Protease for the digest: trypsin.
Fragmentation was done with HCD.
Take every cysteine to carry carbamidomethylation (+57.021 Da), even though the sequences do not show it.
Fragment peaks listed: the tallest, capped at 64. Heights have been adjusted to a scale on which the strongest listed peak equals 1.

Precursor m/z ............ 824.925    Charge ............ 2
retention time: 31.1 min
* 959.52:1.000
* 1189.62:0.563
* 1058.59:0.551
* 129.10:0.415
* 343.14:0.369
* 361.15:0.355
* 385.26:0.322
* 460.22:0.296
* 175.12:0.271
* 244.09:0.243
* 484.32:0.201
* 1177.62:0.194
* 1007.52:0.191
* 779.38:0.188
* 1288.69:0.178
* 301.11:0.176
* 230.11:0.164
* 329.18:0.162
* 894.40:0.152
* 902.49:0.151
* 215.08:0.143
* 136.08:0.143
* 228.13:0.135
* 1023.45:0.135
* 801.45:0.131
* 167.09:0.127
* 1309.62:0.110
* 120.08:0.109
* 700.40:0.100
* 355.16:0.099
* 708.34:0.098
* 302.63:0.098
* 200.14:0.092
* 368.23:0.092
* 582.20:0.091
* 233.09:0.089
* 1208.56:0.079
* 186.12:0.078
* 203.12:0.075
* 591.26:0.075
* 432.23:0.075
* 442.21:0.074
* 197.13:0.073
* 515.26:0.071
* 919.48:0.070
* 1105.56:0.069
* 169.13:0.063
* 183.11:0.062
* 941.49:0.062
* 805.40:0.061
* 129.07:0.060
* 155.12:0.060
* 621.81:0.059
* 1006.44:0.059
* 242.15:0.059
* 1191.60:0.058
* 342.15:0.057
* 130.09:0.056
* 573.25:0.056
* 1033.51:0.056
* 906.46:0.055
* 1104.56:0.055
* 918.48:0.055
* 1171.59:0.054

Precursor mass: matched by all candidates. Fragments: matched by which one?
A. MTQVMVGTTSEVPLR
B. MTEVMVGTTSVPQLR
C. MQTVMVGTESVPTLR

A. Matching b and y ions: 14 for A, 2 for B and 10 for C.

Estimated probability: 0.99
Fragment annotation: 169.13 = internal VP-CO, 175.12 = y1, 197.13 = internal VP, 200.14 = internal QV-CO, 215.08 = b2-H2O, 228.13 = internal QV, 230.11 = internal TQ, 233.09 = b2, 329.18 = internal TQV, 343.14 = b3-H2O, 361.15 = b3, 368.23 = y3-NH3, 385.26 = y3, 432.23 = a4, 442.21 = b4-H2O, 460.22 = b4, 484.32 = y4, 573.25 = b5-H2O, 591.26 = b5, 700.40 = y6, 801.45 = y7, 902.49 = y8, 959.52 = y9, 1058.59 = y10, 1189.62 = y11, 1288.69 = y12